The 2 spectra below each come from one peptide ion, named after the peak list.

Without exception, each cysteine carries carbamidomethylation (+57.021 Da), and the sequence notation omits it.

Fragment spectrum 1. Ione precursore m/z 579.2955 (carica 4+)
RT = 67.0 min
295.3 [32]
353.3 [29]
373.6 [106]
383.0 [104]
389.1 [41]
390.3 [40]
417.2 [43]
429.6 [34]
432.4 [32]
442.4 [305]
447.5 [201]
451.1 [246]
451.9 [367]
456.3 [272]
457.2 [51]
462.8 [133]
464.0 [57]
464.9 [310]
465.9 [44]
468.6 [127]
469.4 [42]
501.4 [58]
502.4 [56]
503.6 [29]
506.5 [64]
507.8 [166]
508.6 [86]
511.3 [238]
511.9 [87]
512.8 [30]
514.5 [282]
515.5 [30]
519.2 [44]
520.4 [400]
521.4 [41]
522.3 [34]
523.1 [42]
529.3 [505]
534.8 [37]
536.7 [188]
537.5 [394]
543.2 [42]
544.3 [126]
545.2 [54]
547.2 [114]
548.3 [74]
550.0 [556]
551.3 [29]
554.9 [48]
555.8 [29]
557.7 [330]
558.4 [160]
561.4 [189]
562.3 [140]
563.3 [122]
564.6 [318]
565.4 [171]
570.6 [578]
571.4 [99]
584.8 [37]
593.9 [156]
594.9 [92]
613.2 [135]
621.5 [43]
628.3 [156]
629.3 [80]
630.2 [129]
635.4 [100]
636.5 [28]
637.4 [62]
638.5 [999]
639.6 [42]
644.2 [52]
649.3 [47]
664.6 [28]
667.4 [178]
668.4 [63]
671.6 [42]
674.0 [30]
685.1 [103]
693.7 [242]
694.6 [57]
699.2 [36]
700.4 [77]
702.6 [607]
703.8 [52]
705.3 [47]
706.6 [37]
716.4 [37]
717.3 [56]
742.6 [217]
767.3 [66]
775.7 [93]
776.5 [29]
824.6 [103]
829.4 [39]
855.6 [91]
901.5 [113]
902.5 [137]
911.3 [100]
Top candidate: GQHVTGSPFQFTVGPLGEGGAHK[+6.0201]
ID confidence: strong, 90%
Peak labels: 464.9 is y10²⁺, 514.5 is y11²⁺, 564.6 is y12²⁺, 638.5 is y13²⁺, 702.6 is y14²⁺, 824.6 is y16²⁺, 550.0 is y16³⁺, 667.4 is b7, 383.0 is b8²⁺, 456.3 is b9²⁺, 520.4 is b10²⁺, 593.9 is b11²⁺, 668.4 is b7 isotope

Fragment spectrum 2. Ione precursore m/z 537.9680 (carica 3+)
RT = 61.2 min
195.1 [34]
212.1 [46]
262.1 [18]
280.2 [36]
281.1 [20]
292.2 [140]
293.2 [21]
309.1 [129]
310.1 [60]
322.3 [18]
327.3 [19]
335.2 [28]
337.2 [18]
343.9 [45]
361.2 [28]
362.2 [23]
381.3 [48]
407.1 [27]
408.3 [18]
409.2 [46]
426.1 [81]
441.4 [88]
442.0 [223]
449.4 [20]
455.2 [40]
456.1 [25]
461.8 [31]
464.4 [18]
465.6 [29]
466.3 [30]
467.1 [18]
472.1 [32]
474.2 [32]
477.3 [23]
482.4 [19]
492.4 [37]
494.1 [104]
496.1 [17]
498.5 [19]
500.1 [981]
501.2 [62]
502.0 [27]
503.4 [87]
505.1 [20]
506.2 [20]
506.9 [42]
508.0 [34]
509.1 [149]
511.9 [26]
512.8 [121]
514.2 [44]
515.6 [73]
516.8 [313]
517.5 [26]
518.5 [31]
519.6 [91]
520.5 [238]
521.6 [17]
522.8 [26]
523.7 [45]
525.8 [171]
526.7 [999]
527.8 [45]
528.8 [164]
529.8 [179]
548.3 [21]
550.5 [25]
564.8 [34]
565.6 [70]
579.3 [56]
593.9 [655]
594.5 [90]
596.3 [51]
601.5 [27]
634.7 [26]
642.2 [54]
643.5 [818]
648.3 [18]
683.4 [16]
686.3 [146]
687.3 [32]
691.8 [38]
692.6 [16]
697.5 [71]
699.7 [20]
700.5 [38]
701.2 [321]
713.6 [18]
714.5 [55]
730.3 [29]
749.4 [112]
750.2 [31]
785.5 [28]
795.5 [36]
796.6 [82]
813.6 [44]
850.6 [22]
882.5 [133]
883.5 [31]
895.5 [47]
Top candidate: NPDVGLK[+6.0201]PVWYSPK[+6.0201]
ID confidence: very strong, 99%
Peak labels: 686.3 is y5, 785.5 is y6, 882.5 is y7, 442.0 is y7²⁺, 509.1 is y8²⁺, 593.9 is y10²⁺, 643.5 is y11²⁺, 701.2 is y12²⁺, 749.4 is y13²⁺, 212.1 is b2, 426.1 is b4, 596.3 is b6, 309.1 is b3-H2O, 500.1 is y4 or y13³⁺, 687.3 is y5 isotope, 883.5 is y7 isotope

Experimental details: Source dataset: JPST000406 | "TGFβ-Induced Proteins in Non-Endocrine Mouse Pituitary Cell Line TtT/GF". In terms of species, the sample is from Mus musculus. Experimental condition: strain: TtT/GF; material: cultured cells; silac mix: vehicle (light) and TGFβ (heavy); fraction: fraction 17. Protein digestion was performed with trypsin. Instrument | LTQ Orbitrap. Fragment m/z values are accurate only to about 0.5.